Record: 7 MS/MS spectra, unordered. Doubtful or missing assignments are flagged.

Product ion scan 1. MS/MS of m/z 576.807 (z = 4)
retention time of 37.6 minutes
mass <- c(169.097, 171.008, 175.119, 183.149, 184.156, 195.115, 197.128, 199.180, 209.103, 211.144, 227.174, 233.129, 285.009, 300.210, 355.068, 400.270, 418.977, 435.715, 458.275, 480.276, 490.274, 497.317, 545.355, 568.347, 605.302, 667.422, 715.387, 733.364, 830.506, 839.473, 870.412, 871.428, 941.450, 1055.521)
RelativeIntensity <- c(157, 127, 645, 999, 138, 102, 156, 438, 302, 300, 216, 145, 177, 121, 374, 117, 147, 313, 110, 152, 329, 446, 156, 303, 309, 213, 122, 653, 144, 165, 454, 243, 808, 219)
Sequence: IIAPPERDM[Oxidation]LPSEGDVAPPKR [0.90]
Mods: oxidation on M9
Molecular formula: C100H166N28O32S
Share of listed intensity explained: 33%
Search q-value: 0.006
Protein match: Capping protein inhibiting regulator of actin like (Cracdl, E9Q3M9)
Marked peaks:
175.119,y1
199.180,a2
227.174,b2
400.270,y3
497.317,y4
568.347,y5
667.422,y6
733.364,b13 2+
839.473,y8

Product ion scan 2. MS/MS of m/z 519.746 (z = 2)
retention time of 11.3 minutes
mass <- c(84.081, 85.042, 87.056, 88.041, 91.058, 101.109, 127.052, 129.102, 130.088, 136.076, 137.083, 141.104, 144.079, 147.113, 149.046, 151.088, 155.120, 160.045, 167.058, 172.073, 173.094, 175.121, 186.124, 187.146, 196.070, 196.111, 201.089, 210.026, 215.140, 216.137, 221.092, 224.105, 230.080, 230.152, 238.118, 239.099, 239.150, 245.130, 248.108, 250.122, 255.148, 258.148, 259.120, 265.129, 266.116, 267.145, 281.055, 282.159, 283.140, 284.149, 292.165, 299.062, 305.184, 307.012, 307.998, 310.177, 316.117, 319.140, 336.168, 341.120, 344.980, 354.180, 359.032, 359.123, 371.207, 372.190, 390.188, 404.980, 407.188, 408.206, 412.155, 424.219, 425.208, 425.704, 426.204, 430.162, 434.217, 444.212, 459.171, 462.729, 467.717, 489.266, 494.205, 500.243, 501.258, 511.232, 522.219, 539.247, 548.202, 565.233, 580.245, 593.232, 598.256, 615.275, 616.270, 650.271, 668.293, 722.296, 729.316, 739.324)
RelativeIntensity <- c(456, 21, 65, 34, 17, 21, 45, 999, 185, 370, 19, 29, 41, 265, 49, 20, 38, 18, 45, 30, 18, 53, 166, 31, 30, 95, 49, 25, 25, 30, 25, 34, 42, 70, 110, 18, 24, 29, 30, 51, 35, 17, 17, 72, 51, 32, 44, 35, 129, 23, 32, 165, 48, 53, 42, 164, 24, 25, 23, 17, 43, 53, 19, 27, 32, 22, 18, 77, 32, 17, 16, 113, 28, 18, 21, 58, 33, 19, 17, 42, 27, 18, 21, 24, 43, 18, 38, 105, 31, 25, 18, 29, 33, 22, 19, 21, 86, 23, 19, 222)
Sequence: NGKAEDNYK [0.99]
Mods: none
Molecular formula: C43H67N13O17
Share of listed intensity explained: 61%
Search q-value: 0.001
Marked peaks:
84.081,Imm-K-NH3
87.056,a1
88.041,Imm-D
101.109,Imm-K
129.102,y1-H2O
130.088,y1-NH3
136.076,Imm-Y
144.079,a2
147.113,y1
172.073,b2
282.159,b3-H2O
283.140,b3-NH3
292.165,y2-H2O
310.177,y2
316.117,internal AED
354.180,b4-NH3
359.123,internal EDN
371.207,b4
407.188,y3-NH3
424.219,y3
425.208,y7-H2O 2+
425.704,y7-NH3 2+
434.217,y7 2+
444.212,internal KAED
462.729,y8 2+
500.243,b5
511.232,precursor-NH3 2+
522.219,y4-NH3
539.247,y4
598.256,b6-NH3
615.275,b6
650.271,y5-H2O
668.293,y5
722.296,y6-NH3
729.316,b7
739.324,y6

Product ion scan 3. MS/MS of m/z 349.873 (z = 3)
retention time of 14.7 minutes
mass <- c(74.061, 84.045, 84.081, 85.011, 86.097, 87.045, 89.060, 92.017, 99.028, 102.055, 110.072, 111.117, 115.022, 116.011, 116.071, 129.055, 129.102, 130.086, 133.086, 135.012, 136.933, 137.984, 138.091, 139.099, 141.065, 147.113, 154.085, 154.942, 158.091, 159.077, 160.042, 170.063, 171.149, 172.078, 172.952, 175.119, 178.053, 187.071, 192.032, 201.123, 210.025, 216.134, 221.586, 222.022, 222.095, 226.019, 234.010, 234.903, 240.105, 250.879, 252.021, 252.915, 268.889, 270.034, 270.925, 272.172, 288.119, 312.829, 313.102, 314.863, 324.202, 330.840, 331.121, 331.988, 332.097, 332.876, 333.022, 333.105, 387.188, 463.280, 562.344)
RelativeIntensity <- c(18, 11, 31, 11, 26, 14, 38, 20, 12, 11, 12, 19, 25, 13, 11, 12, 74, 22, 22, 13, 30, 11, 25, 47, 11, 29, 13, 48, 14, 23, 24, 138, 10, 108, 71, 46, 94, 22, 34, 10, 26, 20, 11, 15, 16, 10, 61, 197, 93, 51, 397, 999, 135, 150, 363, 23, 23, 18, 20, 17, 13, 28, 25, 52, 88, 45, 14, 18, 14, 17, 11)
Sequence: TGEVVVTSKK [0.90]
Mods: none
Molecular formula: C45H82N12O16
Share of listed intensity explained: 6%
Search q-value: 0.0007
Protein match: SRC kinase signaling inhibitor 1 (Srcin1, Q9QWI6)
Marked peaks:
74.061,y1 2+
84.045,Imm-E-H2O
84.081,Imm-K-NH3
102.055,Imm-E
129.102,y1-H2O
130.086,y1-NH3
141.065,b2-H2O
147.113,y1
159.077,b2
288.119,b3
387.188,b4

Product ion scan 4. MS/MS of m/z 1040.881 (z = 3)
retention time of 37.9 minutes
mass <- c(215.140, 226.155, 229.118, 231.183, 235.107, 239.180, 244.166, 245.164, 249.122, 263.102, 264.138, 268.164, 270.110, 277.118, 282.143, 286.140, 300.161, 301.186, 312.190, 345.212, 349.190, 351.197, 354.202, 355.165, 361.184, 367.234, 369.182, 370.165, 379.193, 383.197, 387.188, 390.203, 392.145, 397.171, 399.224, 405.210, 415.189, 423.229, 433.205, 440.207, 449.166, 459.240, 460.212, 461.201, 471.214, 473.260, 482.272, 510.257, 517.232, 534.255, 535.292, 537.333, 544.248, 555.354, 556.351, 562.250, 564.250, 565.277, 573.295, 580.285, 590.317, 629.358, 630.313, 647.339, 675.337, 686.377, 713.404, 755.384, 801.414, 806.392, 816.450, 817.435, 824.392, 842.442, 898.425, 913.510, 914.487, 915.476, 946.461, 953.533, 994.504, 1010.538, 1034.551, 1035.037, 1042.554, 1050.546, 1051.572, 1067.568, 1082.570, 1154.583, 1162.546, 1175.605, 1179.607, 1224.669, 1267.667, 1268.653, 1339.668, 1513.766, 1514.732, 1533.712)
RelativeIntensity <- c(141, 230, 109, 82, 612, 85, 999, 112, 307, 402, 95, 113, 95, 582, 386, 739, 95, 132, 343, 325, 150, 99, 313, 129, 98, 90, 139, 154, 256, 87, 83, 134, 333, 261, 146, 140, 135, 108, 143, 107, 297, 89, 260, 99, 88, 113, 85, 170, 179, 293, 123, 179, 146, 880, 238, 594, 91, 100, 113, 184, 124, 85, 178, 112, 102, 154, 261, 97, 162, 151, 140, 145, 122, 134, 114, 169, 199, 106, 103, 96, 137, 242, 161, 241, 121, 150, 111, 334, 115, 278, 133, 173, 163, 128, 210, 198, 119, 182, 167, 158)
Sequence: GLDFEIPPPSPPLNLHELSGPAEGTPLTPK [0.90]
Mods: none
Molecular formula: C143H222N34O44
Share of listed intensity explained: 41%
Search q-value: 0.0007
Protein match: SRC kinase signaling inhibitor 1 (Srcin1, Q9QWI6)
Marked peaks:
226.155,y2-H2O
244.166,y2
282.143,internal PPS
286.140,b3
312.190,internal TPL
345.212,y3
379.193,internal PPPS
387.188,internal ELSG
390.203,internal FEI
392.145,internal DFE
405.210,a4
415.189,b4-H2O
433.205,b4
534.255,a5
537.333,y5-H2O
544.248,b5-H2O
555.354,y5
562.250,b5
647.339,a6
675.337,b6
913.510,y9
1010.538,y10
1034.551,y20 2+
1050.546,y11-NH3
1067.568,y11
1154.583,y12
1267.667,y13

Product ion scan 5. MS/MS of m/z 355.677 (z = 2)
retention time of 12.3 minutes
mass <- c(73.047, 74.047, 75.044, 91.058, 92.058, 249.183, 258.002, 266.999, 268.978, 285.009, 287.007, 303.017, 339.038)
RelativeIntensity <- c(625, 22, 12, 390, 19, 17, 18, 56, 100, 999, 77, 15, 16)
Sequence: no peptide assigned

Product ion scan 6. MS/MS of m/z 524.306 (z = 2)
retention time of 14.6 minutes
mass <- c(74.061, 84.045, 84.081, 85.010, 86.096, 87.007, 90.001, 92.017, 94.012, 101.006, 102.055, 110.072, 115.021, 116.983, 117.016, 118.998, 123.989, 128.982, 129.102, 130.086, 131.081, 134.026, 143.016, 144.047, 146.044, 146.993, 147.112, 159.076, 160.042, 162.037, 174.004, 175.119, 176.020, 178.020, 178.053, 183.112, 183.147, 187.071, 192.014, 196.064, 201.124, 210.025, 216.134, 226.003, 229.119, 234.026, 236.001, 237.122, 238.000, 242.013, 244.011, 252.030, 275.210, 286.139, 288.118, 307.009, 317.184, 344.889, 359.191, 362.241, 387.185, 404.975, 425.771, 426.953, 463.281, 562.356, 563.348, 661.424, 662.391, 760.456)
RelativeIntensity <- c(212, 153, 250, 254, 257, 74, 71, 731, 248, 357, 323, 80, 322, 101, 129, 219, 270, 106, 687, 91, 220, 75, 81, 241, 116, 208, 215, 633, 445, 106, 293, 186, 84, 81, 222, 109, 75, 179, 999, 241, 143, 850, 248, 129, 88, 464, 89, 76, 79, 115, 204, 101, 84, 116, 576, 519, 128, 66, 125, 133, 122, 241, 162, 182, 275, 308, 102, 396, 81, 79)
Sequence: TGEVVVTSKK [0.99]
Mods: none
Molecular formula: C45H82N12O16
Share of listed intensity explained: 30%
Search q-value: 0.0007
Protein match: SRC kinase signaling inhibitor 1 (Srcin1, Q9QWI6)
Marked peaks:
74.061,a1
84.045,Imm-E-H2O
84.081,Imm-K-NH3
102.055,Imm-E
129.102,y1-H2O
130.086,y1-NH3
131.081,a2
147.112,y1
159.076,b2
275.210,y2
286.139,internal GEV
288.118,b3
317.184,internal TSK
359.191,a4
362.241,y3
387.185,b4
562.356,y5
661.424,y6

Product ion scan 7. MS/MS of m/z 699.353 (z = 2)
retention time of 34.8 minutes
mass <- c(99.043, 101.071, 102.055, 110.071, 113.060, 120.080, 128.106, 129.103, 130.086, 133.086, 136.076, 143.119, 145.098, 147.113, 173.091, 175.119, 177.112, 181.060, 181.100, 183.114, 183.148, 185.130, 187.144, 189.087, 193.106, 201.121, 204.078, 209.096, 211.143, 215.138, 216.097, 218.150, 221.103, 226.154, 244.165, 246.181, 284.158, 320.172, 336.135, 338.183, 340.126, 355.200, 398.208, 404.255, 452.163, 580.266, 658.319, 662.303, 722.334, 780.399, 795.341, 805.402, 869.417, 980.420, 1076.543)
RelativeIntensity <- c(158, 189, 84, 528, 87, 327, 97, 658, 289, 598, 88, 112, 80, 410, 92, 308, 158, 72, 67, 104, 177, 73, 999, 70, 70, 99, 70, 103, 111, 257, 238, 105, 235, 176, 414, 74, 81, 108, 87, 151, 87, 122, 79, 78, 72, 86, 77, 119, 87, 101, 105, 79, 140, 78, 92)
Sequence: TISQVFEM[Oxidation]DIAK [0.80]
Marked peaks:
101.071,Imm-Q
102.055,Imm-E
120.080,Imm-F
129.103,y1-H2O
130.086,y1-NH3
147.113,y1
187.144,a2
201.121,y2-NH3
215.138,b2
218.150,y2
284.158,b3-H2O
722.334,y6
805.402,b7
869.417,y7

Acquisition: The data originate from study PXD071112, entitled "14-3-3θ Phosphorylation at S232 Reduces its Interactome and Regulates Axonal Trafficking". The sample is from Mus musculus. Cortex lysed in 0.5% NP-40 buffer, anti-14-3-3θ immunoprecipitation on Dynabeads, SDS-PAGE lane cut into three molecular mass fractions, in-gel trypsin digestion, nanoLC-MS/MS on an Orbitrap Velos Pro, SEQUEST search. Digest: trypsin. Instrument used: LTQ Orbitrap Velos. Fragmentation used: HCD.